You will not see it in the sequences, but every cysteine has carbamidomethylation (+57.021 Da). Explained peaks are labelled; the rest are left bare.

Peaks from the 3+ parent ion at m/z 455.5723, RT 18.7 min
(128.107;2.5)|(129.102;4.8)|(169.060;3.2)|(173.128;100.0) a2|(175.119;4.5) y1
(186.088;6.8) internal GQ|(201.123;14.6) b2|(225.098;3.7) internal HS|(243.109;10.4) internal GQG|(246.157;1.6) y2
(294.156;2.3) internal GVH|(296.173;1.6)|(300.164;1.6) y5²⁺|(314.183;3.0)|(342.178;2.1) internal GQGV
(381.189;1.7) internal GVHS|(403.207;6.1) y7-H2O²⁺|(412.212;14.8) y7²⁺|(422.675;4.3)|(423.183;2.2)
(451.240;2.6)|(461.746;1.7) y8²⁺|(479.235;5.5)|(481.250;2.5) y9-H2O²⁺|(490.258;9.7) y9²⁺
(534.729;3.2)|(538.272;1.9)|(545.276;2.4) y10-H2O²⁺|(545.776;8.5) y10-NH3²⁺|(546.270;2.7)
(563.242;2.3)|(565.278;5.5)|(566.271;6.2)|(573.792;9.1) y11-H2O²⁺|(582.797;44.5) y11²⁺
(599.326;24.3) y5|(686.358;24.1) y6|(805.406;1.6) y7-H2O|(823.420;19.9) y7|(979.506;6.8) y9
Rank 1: SLGQGVHSPQQAR
Match confidence: near certain
Could also be: none in contention
PTMs: none
Calculated monoisotopic mass: 1363.6957 Da
Explained intensity: 86%
Organism: Dicentrarchus labrax
Measured neutral mass: 1363.695 Da

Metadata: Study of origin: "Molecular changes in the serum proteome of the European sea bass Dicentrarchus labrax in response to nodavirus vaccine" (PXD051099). Taxon: Dicentrarchus labrax. Digest: trypsin. MS instrument: Orbitrap Exploris 480.